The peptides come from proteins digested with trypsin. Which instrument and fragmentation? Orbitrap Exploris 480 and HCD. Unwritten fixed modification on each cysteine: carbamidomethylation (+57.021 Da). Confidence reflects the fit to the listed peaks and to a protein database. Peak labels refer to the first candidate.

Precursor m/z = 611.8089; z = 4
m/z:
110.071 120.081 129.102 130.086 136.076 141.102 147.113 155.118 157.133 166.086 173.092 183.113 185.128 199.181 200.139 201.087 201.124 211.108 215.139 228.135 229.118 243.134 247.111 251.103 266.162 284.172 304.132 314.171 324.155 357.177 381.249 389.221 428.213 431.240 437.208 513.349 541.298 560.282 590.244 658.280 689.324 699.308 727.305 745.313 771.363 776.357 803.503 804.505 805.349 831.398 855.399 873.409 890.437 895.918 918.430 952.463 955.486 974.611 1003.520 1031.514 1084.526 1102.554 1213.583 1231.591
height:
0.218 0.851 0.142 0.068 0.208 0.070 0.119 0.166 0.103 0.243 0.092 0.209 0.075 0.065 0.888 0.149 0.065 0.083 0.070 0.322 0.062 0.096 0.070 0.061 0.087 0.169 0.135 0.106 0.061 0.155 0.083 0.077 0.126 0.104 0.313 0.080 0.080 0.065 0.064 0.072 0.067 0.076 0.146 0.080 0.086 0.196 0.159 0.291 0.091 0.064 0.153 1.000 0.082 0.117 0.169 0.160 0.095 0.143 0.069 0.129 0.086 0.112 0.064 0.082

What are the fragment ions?
147.113: y1
284.172: y2
431.240: y3
560.282: y4
689.324: y5
776.357: y6
873.409: y7
437.208: y7 2+
831.398: y13 2+
895.918: y14 2+
952.463: y15 2+
228.135: b2
357.177: b3
428.213: b4
541.298: b5
129.102: y1-H2O
130.086: y1-NH3
266.162: y2-H2O
855.399: y7-H2O
211.108: b2-NH3
200.139: a2
157.133: int(AL-CO)
173.092: int(EA-CO)
185.128: int(AL)
201.087: int(EA)
215.139: int(LE-CO)
243.134: int(LE)
314.171: int(LEA)
389.221: int(QFI)
590.244: int(PSEEF)
727.305: int(PSEEFH)
110.071: imm. H
120.081: imm. F

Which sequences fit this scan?
NLEALLEEDRQFIPSEEFHK
Match confidence: confident, 99%

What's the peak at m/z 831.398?
The peak at m/z 831.398 is assigned to y13 2+, which represents the last 13 residues (EDRQFIPSEEFHK), charge 2+.